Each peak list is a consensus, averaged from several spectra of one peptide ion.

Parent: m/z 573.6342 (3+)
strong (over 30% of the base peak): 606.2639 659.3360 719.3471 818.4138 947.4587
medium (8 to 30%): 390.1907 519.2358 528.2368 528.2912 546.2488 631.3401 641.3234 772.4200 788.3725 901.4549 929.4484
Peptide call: LAMTELIEVISEENK
Chance of being right: 99%
Runners-up: none close
Modified residues: none; Molecular formula: C74H127N17O27S; Theoretical neutral mass: 1717.8808 Da; Bond coverage: 8 of 14; Order taken from the database: L1-E5, E13-K15
Identified fragments:
ion	m/z
y3	390.19
y4	519.24
b5-H2O	528.24
b5	546.25
y5	606.26
a6	631.34
b6-H2O	641.32
b6	659.34
y6	719.35
b7	772.42
y7	818.41
b8	901.45
y8-H2O	929.45
y8	947.46

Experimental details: Origin (species): Zea mays. Note that fragmentation was by CID.